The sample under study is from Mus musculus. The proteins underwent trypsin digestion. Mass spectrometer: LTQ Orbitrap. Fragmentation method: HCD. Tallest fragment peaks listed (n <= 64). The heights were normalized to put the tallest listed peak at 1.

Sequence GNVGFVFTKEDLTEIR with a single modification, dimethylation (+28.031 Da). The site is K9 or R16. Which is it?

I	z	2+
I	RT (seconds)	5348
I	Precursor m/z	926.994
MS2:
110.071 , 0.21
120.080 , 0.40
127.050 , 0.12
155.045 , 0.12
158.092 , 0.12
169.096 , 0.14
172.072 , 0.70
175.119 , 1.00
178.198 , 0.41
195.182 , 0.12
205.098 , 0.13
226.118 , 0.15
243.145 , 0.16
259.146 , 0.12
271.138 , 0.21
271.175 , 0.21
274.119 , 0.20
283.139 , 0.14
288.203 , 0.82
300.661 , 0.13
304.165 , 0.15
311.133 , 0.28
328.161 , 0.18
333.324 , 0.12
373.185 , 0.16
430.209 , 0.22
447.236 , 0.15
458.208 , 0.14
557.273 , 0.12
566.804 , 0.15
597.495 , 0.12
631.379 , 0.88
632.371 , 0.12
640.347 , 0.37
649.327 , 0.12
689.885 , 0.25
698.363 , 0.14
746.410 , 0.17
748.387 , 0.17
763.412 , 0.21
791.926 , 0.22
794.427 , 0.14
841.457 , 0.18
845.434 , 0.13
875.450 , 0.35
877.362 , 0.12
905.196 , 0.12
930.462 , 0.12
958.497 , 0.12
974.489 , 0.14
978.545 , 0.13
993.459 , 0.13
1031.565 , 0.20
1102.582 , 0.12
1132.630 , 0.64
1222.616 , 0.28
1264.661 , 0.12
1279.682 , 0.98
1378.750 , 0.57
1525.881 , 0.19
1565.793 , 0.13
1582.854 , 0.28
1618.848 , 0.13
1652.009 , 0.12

Ion(s) y(1) at 175.119, y(2) at 288.203 and y(5) at 631.379: match for K9, no match for R16. The site is K9: GNVGFVFTK(me2)EDLTEIR.

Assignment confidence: strong, 90%
Fragment assignments: 175.119 [y(1)] | 288.203 [y(2)] | 631.379 [y(5)] | 746.410 [y(6)] | 875.450 [y(7)] | 1031.565 [y(8)] | 1132.630 [y(9)] | 566.804 [y(9) 2+] | 1279.682 [y(10)] | 640.347 [y(10) 2+] | 1378.750 [y(11)] | 689.885 [y(11) 2+] | 763.412 [y(12) 2+] | 1582.854 [y(13)] | 791.926 [y(13) 2+] | 841.457 [y(14) 2+] | 172.072 [b(2)] | 271.138 [b(3)] | 328.161 [b(4)] | 978.545 [b(9)] | 1222.616 [b(11)] | 1565.793 [b(14)] | 158.092 [y(1)-NH3] | 271.175 [y(2)-NH3] | 155.045 [b(2)-NH3] | 311.133 [b(4)-NH3] | 458.208 [b(5)-NH3] | 557.273 [b(6)-NH3] | 243.145 [a(3)] | 205.098 [internal GF] | 304.165 [internal VGF] | 120.080 [immonium F]